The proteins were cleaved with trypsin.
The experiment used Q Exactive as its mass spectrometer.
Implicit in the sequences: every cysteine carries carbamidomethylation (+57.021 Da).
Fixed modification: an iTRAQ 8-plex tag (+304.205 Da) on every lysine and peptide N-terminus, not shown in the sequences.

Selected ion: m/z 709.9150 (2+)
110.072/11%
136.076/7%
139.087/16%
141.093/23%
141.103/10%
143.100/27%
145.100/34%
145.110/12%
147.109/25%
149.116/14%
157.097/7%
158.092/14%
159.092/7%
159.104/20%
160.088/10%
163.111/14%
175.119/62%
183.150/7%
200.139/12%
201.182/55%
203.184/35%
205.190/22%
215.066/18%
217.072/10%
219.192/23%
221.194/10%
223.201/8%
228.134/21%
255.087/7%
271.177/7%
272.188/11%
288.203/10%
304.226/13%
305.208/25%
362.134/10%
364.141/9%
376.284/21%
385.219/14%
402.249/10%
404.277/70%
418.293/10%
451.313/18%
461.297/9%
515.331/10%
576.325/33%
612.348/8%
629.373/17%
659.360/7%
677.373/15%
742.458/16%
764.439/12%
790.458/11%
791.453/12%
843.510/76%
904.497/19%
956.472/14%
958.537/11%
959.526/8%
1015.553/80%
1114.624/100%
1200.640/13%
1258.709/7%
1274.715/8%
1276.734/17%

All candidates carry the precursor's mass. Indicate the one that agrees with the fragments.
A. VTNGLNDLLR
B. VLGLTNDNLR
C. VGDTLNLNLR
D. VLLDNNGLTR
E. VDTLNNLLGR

Option C: VGDTLNLNLR. The matched b and y ions number 4 for A, 5 for B, 15 for C, 3 for D and 3 for E.

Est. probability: 0.99
Marked peaks: 175.119: y1 +R; 288.203: y2 +L; 402.249: y3 +N; 515.331: y4 +L; 629.373: y5 +N; 742.458: y6 +L; 843.510: y7 +T; 958.537: y8 +D; 1015.553: y9 +G; 404.277: b1 +V; 461.297: b2 +G; 576.325: b3 +D; 677.373: b4 +T; 790.458: b5 +L; 904.497: b6 +N; 158.092: y1-NH3; 271.177: y2-NH3; 385.219: y3-NH3; 612.348: y5-NH3; 659.360: b4-H2O; 1114.624: b8-NH3; 376.284: a1; 200.139: internal LN-CO; 228.134: internal LN